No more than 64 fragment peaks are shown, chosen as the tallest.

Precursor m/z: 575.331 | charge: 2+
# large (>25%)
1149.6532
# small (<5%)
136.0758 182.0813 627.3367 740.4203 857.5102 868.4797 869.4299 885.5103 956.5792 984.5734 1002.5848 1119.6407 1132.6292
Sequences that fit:
1) RRSPFLQVF - probable, 90%
Modifications: none
Molecular formula: C54H84N16O12
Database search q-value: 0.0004
Organism: Homo sapiens
Residues the ladder does not order: R1-Q7
Labelled peaks: b7 (885.51), b8 (984.57), b5-NH3 (627.34), b6-NH3 (740.42), b7-NH3 (868.48), a7 (857.51), a8 (956.58), prec (1149.65)

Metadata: In terms of species, the sample is from Homo sapiens. Recorded for this sample: material: primary tumor tissue (colon); clinical group: colorectal adenocarcinoma; extract: HLA class I peptides (W6/32 immunoprecipitation). The experiment did not involve protease digestion of the sample. Analysis was carried out on Orbitrap Ascend.